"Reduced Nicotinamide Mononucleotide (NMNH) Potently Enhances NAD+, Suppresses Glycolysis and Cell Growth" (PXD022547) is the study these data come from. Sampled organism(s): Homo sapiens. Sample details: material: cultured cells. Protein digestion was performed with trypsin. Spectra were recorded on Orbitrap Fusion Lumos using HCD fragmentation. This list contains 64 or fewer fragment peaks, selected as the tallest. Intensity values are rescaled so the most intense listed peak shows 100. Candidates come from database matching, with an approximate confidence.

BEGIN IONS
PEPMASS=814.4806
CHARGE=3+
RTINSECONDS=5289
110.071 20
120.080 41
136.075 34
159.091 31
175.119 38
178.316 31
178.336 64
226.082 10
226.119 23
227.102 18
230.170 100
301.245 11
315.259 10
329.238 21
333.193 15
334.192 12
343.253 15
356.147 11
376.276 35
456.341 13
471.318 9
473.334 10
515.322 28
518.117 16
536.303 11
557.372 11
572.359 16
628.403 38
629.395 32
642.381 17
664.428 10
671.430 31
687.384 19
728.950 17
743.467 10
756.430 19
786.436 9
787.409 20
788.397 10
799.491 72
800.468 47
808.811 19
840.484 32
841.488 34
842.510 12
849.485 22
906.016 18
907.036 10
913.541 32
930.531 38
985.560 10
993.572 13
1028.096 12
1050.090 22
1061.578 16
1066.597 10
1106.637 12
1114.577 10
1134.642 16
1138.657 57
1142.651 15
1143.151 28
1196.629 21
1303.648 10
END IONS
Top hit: (+229.16)-LITWLNK(+229.16)ELNENQLVR, confident, 99%
Molecular formula: C105[13C]8H187N27[15N]2O30
Monoisotopic mass: 2440.4208 Da
Error: -0.3 ppm
Neutral mass: 2440.420 Da
Order not fixed by the main ion series: T3-W4, L5-K7, L9-N10, L14-V15
Peaks accounted for: imm(W) at 159.091; y1 at 175.119; cleaved tag at 230.170; a1 at 315.259; b1 at 343.253; b2 at 456.341; y4 at 515.322; b7^2 at 664.428; b8^2 at 728.950; b4 at 743.467; precursor-NH3^3 at 808.811; y12-NH3^2 at 841.488; b10^2 at 842.510; b11^2 at 907.036; y8 at 985.560; b13^2 at 1028.096; y15^2 at 1050.090; y9 at 1114.577
Likely also present: (+229.16)-QLTVQMMQNPQILAALQER, charge 3, m/z 814.45; its peaks: b3 at 572.359; b4 at 671.430; b5 at 799.491; y8 at 913.541; b6 at 930.531; y10 at 1138.657